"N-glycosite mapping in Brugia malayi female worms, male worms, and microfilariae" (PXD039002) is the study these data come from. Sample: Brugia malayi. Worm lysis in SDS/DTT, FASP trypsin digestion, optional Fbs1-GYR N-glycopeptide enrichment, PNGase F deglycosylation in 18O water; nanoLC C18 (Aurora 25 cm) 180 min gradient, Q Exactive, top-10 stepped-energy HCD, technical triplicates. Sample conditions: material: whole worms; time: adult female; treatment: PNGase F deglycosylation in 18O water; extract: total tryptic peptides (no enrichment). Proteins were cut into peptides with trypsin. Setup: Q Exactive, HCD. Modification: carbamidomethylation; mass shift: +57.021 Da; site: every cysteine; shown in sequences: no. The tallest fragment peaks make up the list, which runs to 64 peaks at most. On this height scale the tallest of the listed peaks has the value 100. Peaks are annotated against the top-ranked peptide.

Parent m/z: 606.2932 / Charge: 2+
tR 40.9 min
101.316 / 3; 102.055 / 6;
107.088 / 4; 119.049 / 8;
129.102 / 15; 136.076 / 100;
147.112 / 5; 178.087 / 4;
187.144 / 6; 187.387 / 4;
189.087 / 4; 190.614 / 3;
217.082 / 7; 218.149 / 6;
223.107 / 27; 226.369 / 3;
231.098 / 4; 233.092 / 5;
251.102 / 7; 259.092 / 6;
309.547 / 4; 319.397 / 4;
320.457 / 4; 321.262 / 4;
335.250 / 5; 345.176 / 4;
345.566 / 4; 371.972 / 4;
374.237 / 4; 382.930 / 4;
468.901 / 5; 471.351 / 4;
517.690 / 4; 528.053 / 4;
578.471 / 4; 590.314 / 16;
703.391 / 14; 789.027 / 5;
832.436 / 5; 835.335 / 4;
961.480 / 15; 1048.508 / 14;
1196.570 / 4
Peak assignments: E immonium at 102.06, y1-H2O at 129.10, Y immonium at 136.08, y1 at 147.11, SE-CO internal at 189.09, SE internal at 217.08, y2 at 218.15, a2 at 223.11, EE-CO internal at 231.10, b2-H2O at 233.09, b2 at 251.10, EE internal at 259.09, y4 at 374.24, y6 at 590.31, y7 at 703.39, y8 at 832.44, y9 at 961.48, y10 at 1048.51
First choice: YSEEISEGVAK
Confidence: very strong, 99%
Mods: none
Precursor error: +0.1 ppm
Protein: Bm7929 (Bm7929, A0A4E9EUC1)
Position in protein: 438-448
Taxon: Brugia malayi
Order not fixed by the main ion series: S6-E7, G8-V9